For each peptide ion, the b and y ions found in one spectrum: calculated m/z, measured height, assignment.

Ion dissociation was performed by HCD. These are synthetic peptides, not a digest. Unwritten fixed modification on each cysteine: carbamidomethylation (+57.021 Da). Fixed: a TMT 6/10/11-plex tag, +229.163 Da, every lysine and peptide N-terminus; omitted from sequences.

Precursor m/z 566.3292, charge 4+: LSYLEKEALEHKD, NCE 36
314.684	80	y3²⁺
343.254	20	b1
379.206	10	y4²⁺
430.286	20	b2
471.266	10	y6²⁺
491.303	100	y2
593.350	50	b3
596.871	40	b6²⁺
628.362	60	y3
661.392	60	b7²⁺
696.911	60	b8²⁺
706.434	20	b4
753.453	20	b9²⁺
757.404	20	y4
817.974	30	b10²⁺

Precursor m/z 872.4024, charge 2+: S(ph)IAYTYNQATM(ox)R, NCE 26
175.119	48	y1
322.154	4	y2
397.169	100	b1
423.202	8	y3
494.239	7	y4
510.253	7	b2
581.290	53	b3
622.298	6	y5
736.341	8	y6
744.353	38	b4
845.401	8	b5
899.404	14	y7
1000.452	17	y8
1008.464	4	b6
1122.507	11	b7
1163.515	17	y9
1234.552	26	y10
1250.566	8	b8
1321.603	6	b9
1347.636	20	y11

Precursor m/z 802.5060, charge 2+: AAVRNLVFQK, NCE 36
301.207	25	b1
372.244	26	b2
376.276	100	y1
427.774	2	b6²⁺
471.313	23	b3
477.308	2	b7²⁺
504.334	32	y2
550.843	6	b8²⁺
567.353	6	y7²⁺
614.872	12	b9²⁺
616.887	5	y8²⁺
627.414	20	b4
651.403	51	y3
652.406	25	y9²⁺
741.457	12	b5
750.471	20	y4
854.541	9	b6
863.555	17	y5
953.609	18	b7
977.598	29	y6
1100.678	17	b8
1133.699	5	y7
1228.736	28	b9
1303.805	10	y9

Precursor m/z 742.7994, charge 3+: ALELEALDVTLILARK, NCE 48
301.207	70	b1
302.211	7	y3²⁺
358.753	2	y4²⁺
376.276	39	y1
414.291	38	b2
415.295	5	y5²⁺
471.837	1	y6²⁺
522.361	2	y7²⁺
532.377	3	y2
543.334	100	b3
571.895	6	y8²⁺
603.414	5	y3
629.408	2	y9²⁺
656.418	48	b4
716.498	8	y4
785.461	62	b5
829.582	6	y5
856.498	39	b6
942.666	6	y6
969.582	6	b7
1043.714	7	y7
1084.609	23	b8
1142.782	9	y8
1183.677	2	b9
1257.809	5	y9
1370.893	3	y10
1441.930	3	y11
1570.973	2	y12

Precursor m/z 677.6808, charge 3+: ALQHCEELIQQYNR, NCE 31
175.119	5	y1
289.162	4	y2
301.207	2	b1
340.208	17	b4²⁺
414.291	6	b2
420.223	25	b5²⁺
452.225	9	y3
484.745	34	b6²⁺
542.350	42	b3
549.266	100	b7²⁺
580.284	15	y4
596.801	3	y9²⁺
605.808	55	b8²⁺
662.350	13	b9²⁺
679.409	23	b4
708.342	42	y5
726.379	6	b10²⁺
745.346	6	y11²⁺
790.409	4	b11²⁺
821.426	32	y6
839.440	2	b5
871.940	1	b12²⁺
928.962	1	b13²⁺
934.510	20	y7
1063.553	20	y8
1097.525	2	b7
1192.596	21	y9
1210.609	3	b8
1323.693	2	b9
1352.626	13	y10

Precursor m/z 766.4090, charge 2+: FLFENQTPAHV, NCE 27
255.145	63	y2
326.182	5	y3
377.239	9	b1
423.235	85	y4
490.323	8	b2
524.283	10	y5
637.391	7	b3
652.341	3	y6
707.869	100	b10²⁺
880.477	7	b5
895.427	2	y8
1008.535	15	b6
1042.495	5	y9
1109.583	64	b7
1155.579	5	y10
1277.673	30	b9

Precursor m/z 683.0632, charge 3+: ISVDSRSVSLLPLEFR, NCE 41
175.119	48	y1
322.187	100	y2
331.187	5	y5²⁺
343.254	23	b1
430.286	19	b2
444.261	9	b6²⁺
451.230	4	y3
487.787	2	y8²⁺
529.355	11	b3
537.321	2	y9²⁺
564.314	3	y4
580.837	13	y10²⁺
637.369	23	b10²⁺
644.382	74	b4
658.888	2	y11²⁺
661.367	37	y5
693.911	28	b11²⁺
702.404	68	y12²⁺
731.414	4	b5
742.438	5	b12²⁺
774.451	10	y6
798.980	5	b13²⁺
852.968	4	y15²⁺
863.501	5	b14²⁺
887.535	6	y7
937.035	2	b15²⁺
974.567	13	y8
1073.635	4	y9
1160.647	8	b9
1386.815	1	b11

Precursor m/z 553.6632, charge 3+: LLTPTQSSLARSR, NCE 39
175.119	22	y1
245.148	2	y4²⁺
262.151	10	y2
301.690	3	y5²⁺
343.254	36	b1
345.206	7	y6²⁺
388.722	8	y7²⁺
418.252	2	y3
452.752	8	y8²⁺
456.338	42	b2
489.289	7	y4
503.275	2	y9²⁺
551.802	34	y10²⁺
557.386	100	b3
602.326	14	y11²⁺
658.868	19	y12²⁺
689.405	5	y6
699.419	13	b11²⁺
742.935	7	b12²⁺
755.486	12	b5
776.437	9	y7
883.545	2	b6
904.496	3	y8
1005.544	2	y9
1102.596	5	y10

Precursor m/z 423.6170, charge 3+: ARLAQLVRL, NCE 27
132.102	14	y1
229.158	46	b2²⁺
250.681	3	y4²⁺
285.700	7	b3²⁺
288.203	12	y2
301.207	5	b1
314.711	4	y5²⁺
321.218	11	b4²⁺
385.248	55	b5²⁺
387.271	55	y3
441.790	100	b6²⁺
484.822	3	y8²⁺
491.324	83	b7²⁺
500.355	57	y4
628.414	38	y5
641.430	3	b4
699.451	15	y6
812.535	7	y7
882.572	3	b6

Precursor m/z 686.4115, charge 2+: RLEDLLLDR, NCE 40
175.119	100	y1
290.146	6	y2
372.216	37	b4²⁺
372.716	7	y6²⁺
386.271	13	b1
403.230	4	y3
428.758	14	b5²⁺
485.300	16	b6²⁺
499.355	2	b2
516.314	5	y4
541.842	5	b7²⁺
599.356	17	b8²⁺
628.398	10	b3
629.398	50	y5
743.425	52	b4
744.425	19	y6
856.509	11	b5
873.468	5	y7
969.593	11	b6
986.552	15	y8
1082.677	6	b7
1197.704	32	b8

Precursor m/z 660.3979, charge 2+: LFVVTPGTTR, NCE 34
175.119	41	y1
276.167	6	y2
343.254	100	b1
377.214	1	y3
434.236	1	y4
490.323	41	b2
531.289	20	y5
589.391	34	b3
632.336	14	y6
688.460	26	b4
731.405	19	y7
789.507	26	b5
830.473	15	y8
943.581	2	b7
977.541	35	y9
1044.629	3	b8
1145.677	3	b9

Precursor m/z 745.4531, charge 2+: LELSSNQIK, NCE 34
343.254	56	b1
376.276	100	y1
472.297	74	b2
489.360	26	y2
585.381	26	b3
617.418	10	y3
672.413	16	b4
759.445	8	b5
818.493	12	y5
873.488	9	b6
905.525	20	y6
1001.547	18	b7
1018.609	13	y7
1114.631	9	b8
1147.652	11	y8